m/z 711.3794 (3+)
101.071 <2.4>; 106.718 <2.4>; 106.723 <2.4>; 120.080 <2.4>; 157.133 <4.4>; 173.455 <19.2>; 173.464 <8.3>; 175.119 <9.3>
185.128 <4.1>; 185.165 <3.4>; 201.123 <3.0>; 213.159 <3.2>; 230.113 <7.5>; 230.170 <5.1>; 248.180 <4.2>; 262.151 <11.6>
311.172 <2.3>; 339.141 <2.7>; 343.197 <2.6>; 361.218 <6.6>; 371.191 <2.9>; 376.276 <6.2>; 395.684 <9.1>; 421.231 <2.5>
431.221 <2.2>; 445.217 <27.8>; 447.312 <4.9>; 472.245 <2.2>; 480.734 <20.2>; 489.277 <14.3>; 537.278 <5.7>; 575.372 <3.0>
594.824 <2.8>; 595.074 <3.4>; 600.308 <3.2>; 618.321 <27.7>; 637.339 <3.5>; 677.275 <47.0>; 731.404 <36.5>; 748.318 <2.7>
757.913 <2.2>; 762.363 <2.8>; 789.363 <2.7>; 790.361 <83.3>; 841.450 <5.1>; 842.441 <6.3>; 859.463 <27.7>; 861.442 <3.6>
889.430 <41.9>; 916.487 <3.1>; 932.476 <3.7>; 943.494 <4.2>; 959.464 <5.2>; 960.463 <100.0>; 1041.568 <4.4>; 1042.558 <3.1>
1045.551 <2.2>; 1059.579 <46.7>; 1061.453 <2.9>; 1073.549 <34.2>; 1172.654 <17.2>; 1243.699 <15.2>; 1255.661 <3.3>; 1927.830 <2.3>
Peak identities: y1 (175.119) | y2 (262.151) | y3 (361.218) | y4 (489.277) | y5 (618.321) | y6 (731.404) | y7 (859.463) | y9 (1059.579) | y10 (1172.654) | y11 (1243.699) | b4 (677.275) | b5 (790.361) | b6 (889.430) | b7 (960.463) | b8 (1073.549) | y5-H2O (600.308) | y7-H2O (841.450) | y7-NH3 (842.441) | y7-H2O++ (421.231) | y9-H2O (1041.568) | y9-NH3 (1042.558) | b10-H2O (1255.661) | a5 (762.363) | a7 (932.476) | a8 (1045.551) | AI-CO internal (157.133) | AI internal (185.128) | LV-CO internal (185.165) | VT internal (201.123) | LV internal (213.159) | TQ internal (230.113) | TQL internal (343.197) | QLE internal (371.191) | Q immonium (101.071) | tag ion (230.170)
Top hit: (tmt)-DC(cam)GDLVAIVTQLEQVSR
Posterior probability: 99%
PTMs: a TMT 6/10/11-plex tag on the N-terminus and carbamidomethylation on C2
Elemental formula: C87[13C]4H155N24[15N]O31S
Calculated monoisotopic mass: 2131.1146 Da
Error: +0.8 ppm
Matched intensity: 78%
Bonds covered: 12 of 16
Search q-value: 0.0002
Organism: Homo sapiens
Measured neutral mass: 2131.116 Da
Order not fixed by the main ion series: D1-D4, V9-T10

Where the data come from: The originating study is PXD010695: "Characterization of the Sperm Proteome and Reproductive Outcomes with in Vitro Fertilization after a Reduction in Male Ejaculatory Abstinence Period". This sample is of Homo sapiens origin. Sample details: material: sperm from semen; clinical group: normal. Enzyme used for proteolysis: trypsin. Fragment spectra were generated by HCD and measured on Orbitrap Fusion.